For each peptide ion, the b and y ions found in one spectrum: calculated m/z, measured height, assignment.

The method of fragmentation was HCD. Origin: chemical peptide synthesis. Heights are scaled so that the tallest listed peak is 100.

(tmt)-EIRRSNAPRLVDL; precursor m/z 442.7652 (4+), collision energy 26
132.10 <4> = y(1)
247.13 <4> = y(2)
329.20 <3> = b(6)+++
352.88 <3> = b(7)+++
359.21 <40> = b(1)
385.23 <1> = b(8)+++
392.24 <2> = y(7)++
432.92 <14> = y(11)+++
437.26 <3> = b(9)+++
459.28 <1> = y(4)
470.62 <100> = y(12)+++
474.95 <1> = b(10)+++
507.98 <4> = b(11)+++
546.32 <12> = b(12)+++
712.44 <2> = y(6)

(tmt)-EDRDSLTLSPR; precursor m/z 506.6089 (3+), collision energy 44
175.12 <100> = y(1)
272.17 <44> = y(2)
315.67 <26> = b(3)++
359.20 <74> = y(3)
373.19 <54> = b(4)++
416.70 <23> = b(5)++
472.29 <56> = y(4)
473.25 <20> = b(6)++
474.24 <56> = b(2)
522.79 <30> = y(9)++
523.77 <51> = b(7)++
573.34 <90> = y(5)
580.31 <47> = b(8)++
623.83 <14> = b(9)++
630.34 <4> = b(3)
686.42 <20> = y(6)
773.45 <30> = y(7)
888.48 <16> = y(8)
945.48 <2> = b(6)
1046.53 <6> = b(7)

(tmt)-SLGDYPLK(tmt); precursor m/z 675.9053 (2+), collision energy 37
317.20 <26> = b(1)
376.28 <38> = y(1)
430.29 <18> = b(2)
487.31 <8> = b(3)
489.36 <5> = y(2)
586.41 <56> = y(3)
602.33 <100> = b(4)
749.48 <53> = y(4)
765.40 <29> = b(5)
862.45 <6> = b(6)
864.50 <4> = y(5)
921.52 <13> = y(6)
975.53 <7> = b(7)
1034.61 <9> = y(7)